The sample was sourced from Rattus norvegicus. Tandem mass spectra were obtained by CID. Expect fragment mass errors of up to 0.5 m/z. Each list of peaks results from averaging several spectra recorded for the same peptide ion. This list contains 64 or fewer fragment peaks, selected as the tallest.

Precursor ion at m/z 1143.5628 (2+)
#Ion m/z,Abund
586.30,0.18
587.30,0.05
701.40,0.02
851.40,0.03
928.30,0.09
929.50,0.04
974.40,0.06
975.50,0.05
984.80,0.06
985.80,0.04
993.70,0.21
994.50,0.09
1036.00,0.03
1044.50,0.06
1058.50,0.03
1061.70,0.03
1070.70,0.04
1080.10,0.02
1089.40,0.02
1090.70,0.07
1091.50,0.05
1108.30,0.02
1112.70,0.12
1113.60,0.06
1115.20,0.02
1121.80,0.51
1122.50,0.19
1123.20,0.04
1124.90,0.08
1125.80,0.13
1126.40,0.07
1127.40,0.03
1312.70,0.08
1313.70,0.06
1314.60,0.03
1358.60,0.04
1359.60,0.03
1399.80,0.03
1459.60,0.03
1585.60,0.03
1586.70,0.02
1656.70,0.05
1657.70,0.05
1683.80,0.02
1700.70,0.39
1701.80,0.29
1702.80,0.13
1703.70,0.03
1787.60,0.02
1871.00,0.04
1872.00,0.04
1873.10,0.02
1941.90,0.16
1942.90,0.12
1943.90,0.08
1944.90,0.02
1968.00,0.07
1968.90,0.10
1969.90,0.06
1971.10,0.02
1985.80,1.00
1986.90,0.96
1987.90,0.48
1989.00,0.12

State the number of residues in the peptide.
The peptide has 21 residues.

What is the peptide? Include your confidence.
TPTQVMNRPSSISWDGLDPGK, near certain, 99%

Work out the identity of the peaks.
586.30 y6, 587.30 y6 iso1, 701.40 y7, 928.30 b8, 974.40 y9, 975.50 y9 iso1, 993.70 b18^2+ or y18^2+, 1044.50 y19^2+, 1112.70 b10, 1113.60 b10 iso1, 1312.70 b12, 1313.70 b12 iso1, 1358.60 y13, 1359.60 y13 iso1, 1399.80 b13, 1585.60 b14, 1586.70 b14 iso1, 1683.80 b15-NH3, 1700.70 b15, 1701.80 b15 iso1, 1871.00 b17, 1872.00 b17 iso1, 1968.00 b18-H2O, 1968.90 b18-NH3 or y18-H2O, 1985.80 b18, 1986.90 y18, 1987.90 y18 iso1

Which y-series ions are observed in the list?
y6, y7, y9, y13, y18 and y19.

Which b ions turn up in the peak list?
b8, b10, b12, b13, b14, b15, b17 and b18.